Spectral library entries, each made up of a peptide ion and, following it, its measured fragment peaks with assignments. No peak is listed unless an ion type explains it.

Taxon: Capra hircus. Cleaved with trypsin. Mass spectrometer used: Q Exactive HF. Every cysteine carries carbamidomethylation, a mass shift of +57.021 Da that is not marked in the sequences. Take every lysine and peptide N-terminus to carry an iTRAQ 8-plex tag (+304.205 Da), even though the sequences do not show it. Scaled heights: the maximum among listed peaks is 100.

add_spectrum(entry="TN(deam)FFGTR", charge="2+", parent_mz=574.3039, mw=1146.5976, moz=np.array([112.087, 158.093, 175.119, 305.210, 316.163, 333.188, 406.256, 463.227, 480.259, 521.285, 610.297, 627.325, 640.357, 668.350, 742.351]), height=np.array([16, 30, 60, 12, 20, 15, 10, 10, 16, 56, 9, 100, 11, 19, 15]), ann=["imm(R-17)", "y1-17", "y1", "cleaved tag", "y3-17", "y3", "b1", "y4-17", "y4", "b2", "y5-17", "y5", "a3", "b3", "y6"])
ID confidence: very strong, 99%

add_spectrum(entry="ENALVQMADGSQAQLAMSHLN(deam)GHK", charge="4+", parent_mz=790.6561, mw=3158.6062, moz=np.array([101.071, 104.053, 110.071, 200.103, 228.134, 434.251, 451.313, 548.292, 591.333, 619.331, 645.394, 704.422, 706.879, 732.415, 760.422, 831.485, 873.513, 959.547, 1097.592]), height=np.array([35, 19, 24, 14, 15, 15, 32, 32, 12, 95, 36, 10, 8, 100, 29, 43, 16, 28, 8]), ann=["imm(Q)", "imm(M)", "imm(H)", "int(QA)", "int(VQ)", "b1", "y1", "b2", "a3", "b3", "y3", "a4", "y10^2", "b4", "y4", "b5", "y5", "b6", "y7"])
ID confidence: very strong, 99%

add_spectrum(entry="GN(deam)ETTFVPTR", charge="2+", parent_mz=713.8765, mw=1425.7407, moz=np.array([112.087, 175.119, 199.108, 259.142, 356.193, 362.229, 373.219, 472.289, 477.257, 606.302, 619.358, 790.388, 808.395, 821.454, 932.474, 950.495, 955.461, 1048.499, 1054.526, 1065.526]), height=np.array([8, 59, 10, 13, 50, 30, 42, 10, 65, 14, 11, 13, 14, 27, 12, 100, 18, 8, 8, 27]), ann=["imm(R-17)", "y1", "int(PT)", "y2-17", "y3-17", "b1", "y3", "y4", "b2", "b3", "y5", "b5-18", "b5", "y7", "y8-18", "y8", "b6", "y9-17", "b7", "y9"])
ID confidence: very strong, 99%